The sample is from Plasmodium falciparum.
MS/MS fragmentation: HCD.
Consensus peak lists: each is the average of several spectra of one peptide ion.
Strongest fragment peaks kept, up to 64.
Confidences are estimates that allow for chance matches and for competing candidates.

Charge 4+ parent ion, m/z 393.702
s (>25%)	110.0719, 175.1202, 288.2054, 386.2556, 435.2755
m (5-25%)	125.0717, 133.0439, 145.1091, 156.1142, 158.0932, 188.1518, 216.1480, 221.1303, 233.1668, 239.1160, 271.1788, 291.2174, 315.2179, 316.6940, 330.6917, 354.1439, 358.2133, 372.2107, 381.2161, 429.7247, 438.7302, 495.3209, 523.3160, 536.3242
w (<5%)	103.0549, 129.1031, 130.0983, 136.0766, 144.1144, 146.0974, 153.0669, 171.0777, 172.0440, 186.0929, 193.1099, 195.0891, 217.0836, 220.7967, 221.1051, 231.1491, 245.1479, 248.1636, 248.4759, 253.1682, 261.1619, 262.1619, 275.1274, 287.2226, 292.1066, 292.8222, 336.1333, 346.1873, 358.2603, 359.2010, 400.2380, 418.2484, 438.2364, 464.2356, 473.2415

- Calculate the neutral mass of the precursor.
  Mass (neutral) 1570.779 Da, computed as (m/z − 1.00728) × 4.

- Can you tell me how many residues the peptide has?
  Residues: 12.

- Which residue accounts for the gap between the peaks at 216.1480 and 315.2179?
  They sit 99.0699 apart, and that matches valine (V) (residue mass 99.0684).

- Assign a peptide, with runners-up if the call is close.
  (itraq4)-AVAHHTDC(cam)TFIR
Conf.: very high, 99%
Next best: -

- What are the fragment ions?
  110.0719 -> immonium H | 175.1202 -> y1 | 288.2054 -> y2 | 386.2556 -> b3 | 435.2755 -> y3 | 523.3160 -> b4 | 315.2179 -> b2 | 495.3209 -> a4 | 438.7302 -> b7 2+ | 233.1668 -> int FI-CO | 330.6917 -> b5 2+ | 216.1480 -> b1 | 271.1788 -> y2-NH3 | 133.0439 -> immonium C(cam) | 429.7247 -> b7-H2O 2+ | 158.0932 -> y1-NH3 | 381.2161 -> b6 2+ | 145.1091 -> cleaved tag | 354.1439 -> int HTD | 372.2107 -> b6-H2O 2+ | 239.1160 -> int HT | 536.3242 -> y4 | 188.1518 -> a1 | 275.1274 -> int HH | 336.1333 -> int HTD-H2O | 292.8222 -> b7 3+ | 287.2226 -> a2 | 358.2603 -> a3 | 221.1051 -> int HT-H2O | 418.2484 -> y3-NH3 | 261.1619 -> int FI | 217.0836 -> int TD | 220.7967 -> b5 3+ | 262.1619 -> b4 2+